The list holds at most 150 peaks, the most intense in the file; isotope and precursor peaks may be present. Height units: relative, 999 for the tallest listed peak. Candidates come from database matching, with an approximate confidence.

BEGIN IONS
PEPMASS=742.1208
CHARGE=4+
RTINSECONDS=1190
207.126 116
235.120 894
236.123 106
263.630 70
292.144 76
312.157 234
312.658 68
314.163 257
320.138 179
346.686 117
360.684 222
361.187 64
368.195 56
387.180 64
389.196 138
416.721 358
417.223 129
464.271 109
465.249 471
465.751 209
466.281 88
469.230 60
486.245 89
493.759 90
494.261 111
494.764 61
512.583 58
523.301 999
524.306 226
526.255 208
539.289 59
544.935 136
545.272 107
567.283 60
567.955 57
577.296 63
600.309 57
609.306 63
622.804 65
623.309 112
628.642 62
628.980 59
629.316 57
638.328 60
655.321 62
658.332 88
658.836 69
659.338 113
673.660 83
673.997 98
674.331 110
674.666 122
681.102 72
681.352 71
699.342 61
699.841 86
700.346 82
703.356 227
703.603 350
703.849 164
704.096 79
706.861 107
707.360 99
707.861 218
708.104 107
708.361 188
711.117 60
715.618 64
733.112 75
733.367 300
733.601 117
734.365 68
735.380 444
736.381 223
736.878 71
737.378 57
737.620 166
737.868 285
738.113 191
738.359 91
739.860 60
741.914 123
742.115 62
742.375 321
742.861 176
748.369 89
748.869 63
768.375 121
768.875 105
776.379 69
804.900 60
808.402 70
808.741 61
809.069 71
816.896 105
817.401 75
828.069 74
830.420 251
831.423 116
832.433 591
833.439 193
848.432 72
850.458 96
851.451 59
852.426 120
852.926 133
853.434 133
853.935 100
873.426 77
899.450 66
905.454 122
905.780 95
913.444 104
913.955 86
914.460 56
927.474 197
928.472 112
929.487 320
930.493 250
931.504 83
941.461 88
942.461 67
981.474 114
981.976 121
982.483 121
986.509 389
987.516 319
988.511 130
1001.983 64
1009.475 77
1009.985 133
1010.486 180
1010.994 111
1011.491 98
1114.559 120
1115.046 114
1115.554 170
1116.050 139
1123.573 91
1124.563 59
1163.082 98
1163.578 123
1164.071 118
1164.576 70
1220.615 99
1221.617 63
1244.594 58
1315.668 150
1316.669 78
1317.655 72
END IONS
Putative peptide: HPPHGPPPLGPC(cam)P(ox)HGPPPHGPPPDGPPPR (toss-up) / HPPHGPPPLGPC(cam)PHGP(ox)PPHGPPPDGPPPR (long shot) / HPPHGPPP(ox)LGPC(cam)PHGPPPHGPPPDGPPPR (long shot) / HPPHGPPPLGPC(cam)PHGPP(ox)PHGPPPDGPPPR (long shot)
The doubt is over which residue is modified.
Observed mass: 2964.454 Da
Interpreted peaks for the first candidate: 207.13 -> a2, 235.12 -> b2, 236.12 -> b2 iso1, 263.63 -> b5(2+), 292.14 -> internal PHG, 312.16 -> b6(2+), 312.66 -> b6(2+) iso1, 314.16 -> b3-H2O, 360.68 -> b7(2+), 361.19 -> b7(2+) iso1, 368.20 -> y7(2+), 389.20 -> internal PPHG, 416.72 -> y8(2+), 417.22 -> y8(2+) iso1, 465.25 -> y9(2+), 465.75 -> y9(2+) iso1, 466.28 -> y4, 469.23 -> b4, 486.25 -> internal PPHGP, 493.76 -> y10(2+), 494.26 -> b10(2+), 494.76 -> b10(2+) iso1, 523.30 -> y5, 524.31 -> y5 iso1, 526.26 -> b5, 622.80 -> b12(2+), 623.31 -> b6, 638.33 -> y6, 659.34 -> y13(2+), 707.86 -> y14(2+), 708.36 -> y14(2+) iso1, 735.38 -> y7, 736.38 -> y7 iso1, 737.38 -> y7 iso2, 737.62 -> precursor-H2O(4+), 737.87 -> precursor-NH3(4+), 738.11 -> precursor-NH3(4+) iso1, 738.36 -> precursor-NH3(4+) iso2, 742.12 -> precursor(4+), 776.38 -> b15(2+), 804.90 -> y16(2+), 832.43 -> y8, 833.44 -> y8 iso1, 852.43 -> y17-H2O(2+), 852.93 -> y17-H2O(2+) iso1, 853.43 -> y17-H2O(2+) iso2, 853.94 -> y17-H2O(2+) iso3, 873.43 -> b17(2+), 929.49 -> y9, 930.49 -> y9 iso1, 931.50 -> y9 iso2, 941.46 -> y18(2+), 981.47 -> b19-H2O(2+), 981.98 -> b19-H2O(2+) iso1, 982.48 -> b19-H2O(2+) iso2, 986.51 -> y10, 987.52 -> y10 iso1, 988.51 -> y10 iso2, 1009.48 -> y20-H2O(2+), 1009.99 -> b20-H2O(2+), 1010.49 -> b20-H2O(2+) iso1, 1010.99 -> b20-H2O(2+) iso2, 1011.49 -> b20-H2O(2+) iso3, 1114.56 -> y22-H2O(2+), 1115.05 -> y22-NH3(2+), 1115.55 -> y22-NH3(2+) iso1, 1116.05 -> y22-NH3(2+) iso2, 1123.57 -> y11, 1163.08 -> y23-H2O(2+), 1163.58 -> y23-H2O(2+) iso1, 1164.07 -> y23-H2O(2+) iso2, 1164.58 -> y23-H2O(2+) iso3, 1220.62 -> y12, 1221.62 -> y12 iso1, 1244.59 -> b12, 1317.66 -> y13

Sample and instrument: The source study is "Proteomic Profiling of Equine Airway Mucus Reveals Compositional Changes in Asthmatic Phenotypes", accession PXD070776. The specimen is from Equus caballus. Enzyme used for proteolysis: trypsin. Instrument = Q Exactive HF; fragmentation = HCD.